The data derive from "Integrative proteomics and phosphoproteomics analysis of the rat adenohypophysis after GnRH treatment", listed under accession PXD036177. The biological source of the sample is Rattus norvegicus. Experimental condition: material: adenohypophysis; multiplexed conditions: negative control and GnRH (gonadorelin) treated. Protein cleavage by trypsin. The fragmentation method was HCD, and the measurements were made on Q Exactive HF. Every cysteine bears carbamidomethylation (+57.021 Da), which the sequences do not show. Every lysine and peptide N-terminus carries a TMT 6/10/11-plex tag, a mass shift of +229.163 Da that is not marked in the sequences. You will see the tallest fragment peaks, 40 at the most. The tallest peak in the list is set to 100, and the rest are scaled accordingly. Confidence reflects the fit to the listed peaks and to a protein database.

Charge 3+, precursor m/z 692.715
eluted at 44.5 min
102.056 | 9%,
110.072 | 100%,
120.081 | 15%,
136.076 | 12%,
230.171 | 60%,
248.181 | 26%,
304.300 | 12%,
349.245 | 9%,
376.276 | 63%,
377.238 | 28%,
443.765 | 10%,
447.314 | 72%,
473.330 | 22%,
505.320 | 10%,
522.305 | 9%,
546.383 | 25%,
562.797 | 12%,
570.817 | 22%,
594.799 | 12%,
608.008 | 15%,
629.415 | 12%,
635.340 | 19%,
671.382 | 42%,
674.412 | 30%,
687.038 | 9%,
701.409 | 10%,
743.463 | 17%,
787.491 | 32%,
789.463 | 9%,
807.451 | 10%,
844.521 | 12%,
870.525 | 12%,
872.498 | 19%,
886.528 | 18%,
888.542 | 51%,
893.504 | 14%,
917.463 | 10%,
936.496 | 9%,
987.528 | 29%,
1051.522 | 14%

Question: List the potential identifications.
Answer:
#1 FPSLLTHN[Deamidated]ENM[Oxidation]VAK, 99%

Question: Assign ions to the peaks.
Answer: immonium E (102.056) | immonium H (110.072) | immonium F (120.081) | whole tag (230.171) | a_1 (349.245) | y_1 (376.276) | b_1 (377.238) | y_2 (447.314) | y_3 (546.383) | y_8-CH4SO²⁺ (562.797) | b_8²⁺ (570.817) | y_8²⁺ (594.799) | y_4-CH4SO (629.415) | b_9²⁺ (635.340) | prec-CH4SO³⁺ (671.382) | b_4 (674.412) | prec-NH3³⁺ (687.038) | y_5-CH4SO (743.463) | b_5 (787.491) | y_5 (807.451) | b_6-H2O (870.525) | b_6 (888.542) | y_6 (936.496) | y_7-CH4SO (987.528) | y_7 (1051.522)

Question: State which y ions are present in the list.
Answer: y1, y2, y3, y5, y6, y7 and y8.

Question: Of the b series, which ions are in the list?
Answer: b1, b4, b5, b6, b8 and b9.

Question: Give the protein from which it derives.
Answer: Large ribosomal subunit protein uL1 (Rpl10a, P62907), residues 134 to 147.